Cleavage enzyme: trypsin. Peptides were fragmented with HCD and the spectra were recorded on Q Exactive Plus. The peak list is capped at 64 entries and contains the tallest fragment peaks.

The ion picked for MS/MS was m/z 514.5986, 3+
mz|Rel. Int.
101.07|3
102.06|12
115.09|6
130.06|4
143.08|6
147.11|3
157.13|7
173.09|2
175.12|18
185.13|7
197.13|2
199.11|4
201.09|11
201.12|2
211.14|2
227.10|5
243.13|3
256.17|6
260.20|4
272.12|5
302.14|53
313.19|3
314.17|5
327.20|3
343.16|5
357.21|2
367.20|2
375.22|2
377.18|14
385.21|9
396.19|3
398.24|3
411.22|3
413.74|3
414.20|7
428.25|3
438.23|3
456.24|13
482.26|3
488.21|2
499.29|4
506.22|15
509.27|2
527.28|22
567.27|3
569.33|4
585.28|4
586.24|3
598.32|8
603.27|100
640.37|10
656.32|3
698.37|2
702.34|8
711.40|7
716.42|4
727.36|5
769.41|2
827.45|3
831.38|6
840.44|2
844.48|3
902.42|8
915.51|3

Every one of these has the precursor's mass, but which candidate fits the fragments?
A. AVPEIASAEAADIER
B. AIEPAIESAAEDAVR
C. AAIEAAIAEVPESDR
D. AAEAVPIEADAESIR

Option C. Matched ions (b and y): 1 for A, 5 for B, 16 for C and 4 for D.

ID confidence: 99%
Ion assignments:
102.06	Imm-E
115.09	a2+
143.08	b2+
173.09	internal EA-CO
175.12	y1+
197.13	internal VP
199.11	internal PE-CO
201.09	internal EA
227.10	internal PE
243.13	internal IE
256.17	b3+
272.12	internal EAA
302.14	y5++
314.17	internal AIE
327.20	internal AAIA
343.16	y6-NH3++
357.21	a4+
367.20	b4-H2O+
377.18	y3+
385.21	b4+
428.25	a5+
438.23	b5-H2O+
456.24	b5+
488.21	y4-H2O+
499.29	a6+
506.22	y4+
509.27	b6-H2O+
527.28	b6+
586.24	y5-NH3+
603.27	y5+
640.37	b7+
702.34	y6+
711.40	b8+
727.36	y14-NH3++
831.38	y7+
840.44	b9+
902.42	y8+
Apparently also in the isolation window: LAQIDIDIK, 2+, precursor 514.80. Ions: y1+ 147.11, b2+ 185.13, y2+ 260.20, b3+ 313.19, y3+ 375.22, y6+ 716.42, b7+ 769.41, y7+ 844.48, y8+ 915.51